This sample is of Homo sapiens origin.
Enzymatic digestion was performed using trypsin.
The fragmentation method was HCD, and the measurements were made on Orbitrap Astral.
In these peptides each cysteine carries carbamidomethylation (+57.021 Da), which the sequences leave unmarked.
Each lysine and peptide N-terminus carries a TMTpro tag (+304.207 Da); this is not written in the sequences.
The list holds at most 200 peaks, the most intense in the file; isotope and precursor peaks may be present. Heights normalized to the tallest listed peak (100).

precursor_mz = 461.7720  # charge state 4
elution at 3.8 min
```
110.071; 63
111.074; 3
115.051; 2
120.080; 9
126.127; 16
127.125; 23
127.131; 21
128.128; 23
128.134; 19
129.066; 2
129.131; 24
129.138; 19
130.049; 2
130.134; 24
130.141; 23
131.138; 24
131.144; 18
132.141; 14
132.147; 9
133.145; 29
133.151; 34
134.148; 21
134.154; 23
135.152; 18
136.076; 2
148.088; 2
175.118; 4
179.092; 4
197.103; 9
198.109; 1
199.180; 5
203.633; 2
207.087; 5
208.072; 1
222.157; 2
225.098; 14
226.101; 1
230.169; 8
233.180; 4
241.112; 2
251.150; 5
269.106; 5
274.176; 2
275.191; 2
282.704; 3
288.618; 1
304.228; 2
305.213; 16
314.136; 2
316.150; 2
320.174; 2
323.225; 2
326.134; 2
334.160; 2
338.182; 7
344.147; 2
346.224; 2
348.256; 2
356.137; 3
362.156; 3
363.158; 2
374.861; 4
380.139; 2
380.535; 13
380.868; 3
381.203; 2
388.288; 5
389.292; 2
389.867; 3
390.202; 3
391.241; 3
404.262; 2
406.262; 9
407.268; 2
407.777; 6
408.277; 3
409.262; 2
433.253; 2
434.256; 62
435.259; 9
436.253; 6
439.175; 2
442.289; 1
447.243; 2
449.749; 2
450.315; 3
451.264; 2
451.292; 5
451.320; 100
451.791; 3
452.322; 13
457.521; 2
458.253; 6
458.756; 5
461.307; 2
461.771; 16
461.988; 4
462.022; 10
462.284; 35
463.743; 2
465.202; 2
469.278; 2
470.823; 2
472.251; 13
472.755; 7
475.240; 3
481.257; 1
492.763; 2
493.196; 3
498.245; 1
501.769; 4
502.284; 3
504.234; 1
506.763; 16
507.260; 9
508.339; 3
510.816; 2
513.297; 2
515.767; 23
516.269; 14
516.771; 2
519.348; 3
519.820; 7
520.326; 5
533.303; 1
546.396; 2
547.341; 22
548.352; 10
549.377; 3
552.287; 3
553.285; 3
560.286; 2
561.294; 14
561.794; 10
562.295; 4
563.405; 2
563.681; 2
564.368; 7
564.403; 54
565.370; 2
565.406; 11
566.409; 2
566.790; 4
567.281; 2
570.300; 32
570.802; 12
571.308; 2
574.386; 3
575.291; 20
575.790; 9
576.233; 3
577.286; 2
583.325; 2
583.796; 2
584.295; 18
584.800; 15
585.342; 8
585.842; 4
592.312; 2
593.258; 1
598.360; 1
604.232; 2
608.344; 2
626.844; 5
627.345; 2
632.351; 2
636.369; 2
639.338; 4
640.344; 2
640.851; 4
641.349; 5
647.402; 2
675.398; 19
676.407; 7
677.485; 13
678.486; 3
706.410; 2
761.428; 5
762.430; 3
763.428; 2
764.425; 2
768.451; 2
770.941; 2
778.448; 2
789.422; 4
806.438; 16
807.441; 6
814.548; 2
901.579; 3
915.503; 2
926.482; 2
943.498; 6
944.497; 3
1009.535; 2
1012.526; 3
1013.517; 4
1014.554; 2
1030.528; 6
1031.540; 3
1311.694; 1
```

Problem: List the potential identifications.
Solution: ELQMHSHLLK
Probability correct: 99%

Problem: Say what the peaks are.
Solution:
- 110.07: Imm-H
- 111.07: Imm-H isotope
- 126.13: reporter
- 127.13: reporter
- 127.13: reporter
- 128.13: reporter
- 128.13: reporter
- 129.13: reporter
- 129.14: reporter
- 130.13: reporter
- 130.14: reporter
- 131.14: reporter
- 131.14: reporter
- 132.14: reporter
- 132.15: reporter
- 133.15: reporter
- 133.15: reporter
- 134.15: reporter
- 134.15: reporter
- 135.15: reporter
- 197.10: HS-CO internal
- 207.09: HS-H2O internal
- 225.10: HS internal
- 226.10: HS internal isotope
- 241.11: MH-CO internal
- 251.15: HL internal
- 269.11: MH internal
- 282.70: y2++
- 305.21: cleaved tag
- 338.18: SHL internal
- 344.15: HSH-H2O internal
- 356.14: MHS internal
- 362.16: HSH internal
- 389.87: b7+++
- 390.20: b7+++ isotope
- 406.26: a1
- 407.27: a1 isotope
- 407.78: y4++
- 408.28: y4++ isotope
- 433.25: y8+++
- 434.26: b1
- 435.26: b1 isotope
- 442.29: y5-H2O++
- 451.26: SHLL internal
- 451.29: y5++
- 451.32: y1
- 451.79: y5++ isotope
- 452.32: y1 isotope
- 457.52: precursor-NH3++++
- 461.77: precursor++++
- 462.02: precursor++++ isotope
- 463.74: b5-NH3++
- 472.25: b5++
- 472.76: b5++ isotope
- 475.24: HSHL internal
- 493.20: MHSH internal
- 506.76: b6-H2O++
- 507.26: b6-H2O++ isotope
- 510.82: y6-H2O++
- 515.77: b6++
- 516.27: b6++ isotope
- 516.77: b6++ 2nd isotope
- 519.35: a2
- 519.82: y6++
- 520.33: y6++ isotope
- 546.40: y2-H2O
- 547.34: b2
- 564.40: y2
- 565.41: y2 isotope
- 566.41: y2 2nd isotope
- 575.29: b7-H2O++
- 575.79: b7-H2O++ isotope
- 584.30: b7++
- 584.80: b7++ isotope
- 585.34: y7++
- 585.84: y7++ isotope
- 647.40: a3
- 675.40: b3
- 676.41: b3 isotope
- 677.49: y3
- 678.49: y3 isotope
- 778.45: a4
- 789.42: b4-NH3
- 806.44: b4
- 807.44: b4 isotope
- 814.55: y4
- 901.58: y5
- 915.50: a5
- 926.48: b5-NH3
- 943.50: b5
- 944.50: b5 isotope
- 1012.53: b6-H2O
- 1030.53: b6
- 1031.54: b6 isotope

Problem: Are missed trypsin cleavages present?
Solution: Zero.

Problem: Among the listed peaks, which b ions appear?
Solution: b1, b2, b3, b4, b5, b6 and b7.

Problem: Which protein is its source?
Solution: 2-oxoadipate dehydrogenase complex component E1 (DHTKD1, Q96HY7), residues 544 to 553.